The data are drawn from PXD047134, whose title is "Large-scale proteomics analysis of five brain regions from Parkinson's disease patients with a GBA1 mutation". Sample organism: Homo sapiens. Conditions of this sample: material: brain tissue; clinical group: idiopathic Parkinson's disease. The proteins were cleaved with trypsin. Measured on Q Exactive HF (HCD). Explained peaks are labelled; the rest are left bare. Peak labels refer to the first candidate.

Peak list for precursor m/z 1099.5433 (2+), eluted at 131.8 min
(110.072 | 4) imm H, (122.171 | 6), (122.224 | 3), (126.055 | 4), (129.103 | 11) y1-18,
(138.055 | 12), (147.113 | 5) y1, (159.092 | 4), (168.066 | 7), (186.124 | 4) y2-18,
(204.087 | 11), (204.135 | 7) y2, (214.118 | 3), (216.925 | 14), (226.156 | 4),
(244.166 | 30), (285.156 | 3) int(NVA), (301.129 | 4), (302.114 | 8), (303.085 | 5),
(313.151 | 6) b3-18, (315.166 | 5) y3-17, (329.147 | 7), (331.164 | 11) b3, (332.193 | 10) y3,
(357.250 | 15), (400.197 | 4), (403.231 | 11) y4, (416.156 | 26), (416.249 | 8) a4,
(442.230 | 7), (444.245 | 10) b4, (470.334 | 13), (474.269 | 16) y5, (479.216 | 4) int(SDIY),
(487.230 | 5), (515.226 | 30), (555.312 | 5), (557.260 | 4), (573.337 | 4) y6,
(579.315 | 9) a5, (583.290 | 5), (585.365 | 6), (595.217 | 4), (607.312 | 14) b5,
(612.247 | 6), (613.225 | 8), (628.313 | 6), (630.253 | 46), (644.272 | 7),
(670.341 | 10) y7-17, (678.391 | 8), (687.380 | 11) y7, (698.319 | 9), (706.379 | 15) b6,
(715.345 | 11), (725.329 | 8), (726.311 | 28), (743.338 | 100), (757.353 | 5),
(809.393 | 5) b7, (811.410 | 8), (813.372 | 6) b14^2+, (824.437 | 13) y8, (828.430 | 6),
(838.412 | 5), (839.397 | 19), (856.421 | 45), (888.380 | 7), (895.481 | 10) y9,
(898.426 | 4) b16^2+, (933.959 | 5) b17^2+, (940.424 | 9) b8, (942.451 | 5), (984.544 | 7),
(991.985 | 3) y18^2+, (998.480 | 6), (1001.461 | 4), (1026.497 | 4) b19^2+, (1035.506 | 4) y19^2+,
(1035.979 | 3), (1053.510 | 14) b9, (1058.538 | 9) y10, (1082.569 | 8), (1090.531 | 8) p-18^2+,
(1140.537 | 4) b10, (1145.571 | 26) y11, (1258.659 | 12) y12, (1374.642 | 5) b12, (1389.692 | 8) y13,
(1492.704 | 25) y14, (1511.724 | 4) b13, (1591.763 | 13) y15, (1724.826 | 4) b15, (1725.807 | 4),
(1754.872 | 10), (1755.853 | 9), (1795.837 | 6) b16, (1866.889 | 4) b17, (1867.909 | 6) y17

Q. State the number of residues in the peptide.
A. It has 20 residues.

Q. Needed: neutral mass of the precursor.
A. The expression (m/z − 1.00728) × 2 evaluates to 2197.072 Da.

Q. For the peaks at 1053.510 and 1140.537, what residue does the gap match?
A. The spacing comes out at 87.027. That corresponds to serine (S), residue mass 87.032.

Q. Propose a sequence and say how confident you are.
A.
#1 KSDIYVCMISYAHNVAAQGK (0.99)